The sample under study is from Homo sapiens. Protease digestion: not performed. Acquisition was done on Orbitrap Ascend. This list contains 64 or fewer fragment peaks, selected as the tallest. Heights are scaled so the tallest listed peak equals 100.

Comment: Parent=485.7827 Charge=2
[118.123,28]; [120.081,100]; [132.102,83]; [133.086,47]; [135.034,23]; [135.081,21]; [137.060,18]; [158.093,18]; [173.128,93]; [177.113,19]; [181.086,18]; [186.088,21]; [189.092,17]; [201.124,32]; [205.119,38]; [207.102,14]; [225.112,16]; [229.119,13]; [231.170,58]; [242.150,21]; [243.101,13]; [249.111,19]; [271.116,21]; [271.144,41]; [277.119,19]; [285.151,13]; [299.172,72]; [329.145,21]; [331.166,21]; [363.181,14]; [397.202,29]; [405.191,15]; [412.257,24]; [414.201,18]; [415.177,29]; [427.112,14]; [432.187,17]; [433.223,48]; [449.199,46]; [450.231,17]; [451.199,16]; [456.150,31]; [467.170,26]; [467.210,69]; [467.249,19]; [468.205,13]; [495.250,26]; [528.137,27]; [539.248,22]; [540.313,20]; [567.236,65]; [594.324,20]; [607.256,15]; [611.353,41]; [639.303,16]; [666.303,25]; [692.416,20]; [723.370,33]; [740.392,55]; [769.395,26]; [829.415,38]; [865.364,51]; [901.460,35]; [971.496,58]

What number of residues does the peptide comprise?
Residues: 9.

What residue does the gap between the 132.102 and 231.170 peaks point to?
The peaks are 99.068 apart, matching valine (V) with residue mass 99.068.

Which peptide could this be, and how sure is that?
NALLQAEVL [very high]

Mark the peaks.
y1: 132.102
b3: 299.172
y2: 231.170
b7: 740.392
b6: 611.353
b7-NH3: 723.370
b4: 412.257
b2: 186.088
internal QAE: 329.145
b6-NH3: 594.324
b5: 540.313
a2: 158.093